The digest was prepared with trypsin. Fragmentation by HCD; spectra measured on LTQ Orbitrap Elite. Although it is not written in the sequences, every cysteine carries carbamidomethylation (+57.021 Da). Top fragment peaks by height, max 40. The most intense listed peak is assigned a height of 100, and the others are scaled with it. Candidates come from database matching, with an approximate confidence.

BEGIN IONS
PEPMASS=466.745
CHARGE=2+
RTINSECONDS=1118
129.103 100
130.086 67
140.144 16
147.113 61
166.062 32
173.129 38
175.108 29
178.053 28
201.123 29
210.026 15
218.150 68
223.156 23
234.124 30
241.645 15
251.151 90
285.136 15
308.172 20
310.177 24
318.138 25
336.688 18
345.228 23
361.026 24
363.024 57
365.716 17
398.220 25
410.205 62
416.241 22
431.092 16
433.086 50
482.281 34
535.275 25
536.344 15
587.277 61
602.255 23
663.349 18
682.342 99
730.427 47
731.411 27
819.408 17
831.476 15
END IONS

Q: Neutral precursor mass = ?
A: Taking the proton mass 1.00728 off the m/z and then multiplying by 2 gives 931.475 Da.

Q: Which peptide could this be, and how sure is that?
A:
1. LHFTTDAK, 99%

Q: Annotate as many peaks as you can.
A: y1 at 147.11, y2 at 218.15, y5 at 535.28, y6 at 682.34, y7 at 819.41, y7²⁺ at 410.21, b2 at 251.15, b3 at 398.22, y1-H2O at 129.10, y1-NH3 at 130.09, y2-NH3 at 201.12, a2 at 223.16